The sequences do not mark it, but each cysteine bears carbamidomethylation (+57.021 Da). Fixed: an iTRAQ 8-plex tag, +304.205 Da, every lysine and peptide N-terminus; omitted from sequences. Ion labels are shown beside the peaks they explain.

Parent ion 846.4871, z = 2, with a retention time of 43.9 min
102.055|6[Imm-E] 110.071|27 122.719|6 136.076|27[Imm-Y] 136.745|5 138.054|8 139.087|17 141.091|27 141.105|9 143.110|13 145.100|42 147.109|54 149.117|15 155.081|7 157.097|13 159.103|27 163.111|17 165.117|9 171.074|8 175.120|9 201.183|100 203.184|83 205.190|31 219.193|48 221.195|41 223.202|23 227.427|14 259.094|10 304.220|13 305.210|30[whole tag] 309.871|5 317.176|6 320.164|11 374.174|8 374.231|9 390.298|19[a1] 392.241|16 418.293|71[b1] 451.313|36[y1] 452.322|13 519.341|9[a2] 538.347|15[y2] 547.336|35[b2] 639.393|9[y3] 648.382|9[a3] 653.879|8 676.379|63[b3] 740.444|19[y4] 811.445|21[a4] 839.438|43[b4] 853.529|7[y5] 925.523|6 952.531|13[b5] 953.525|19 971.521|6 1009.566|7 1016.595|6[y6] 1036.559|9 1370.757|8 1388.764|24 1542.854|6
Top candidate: LEEYITTSK - 99%
Precursor mass error: -0.4 ppm; Explained intensity: 34%; Bonds covered: 8 of 8; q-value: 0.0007; Order not shown by the fragments: none

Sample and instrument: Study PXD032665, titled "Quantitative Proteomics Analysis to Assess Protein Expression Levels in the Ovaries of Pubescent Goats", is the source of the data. This one is from Capra hircus. Conditions of this sample: strain: Anhui white goat; material: ovary; itraq mix: prepubertal and pubertal ovaries. Protein digestion was performed with trypsin. The data come from Q Exactive HF.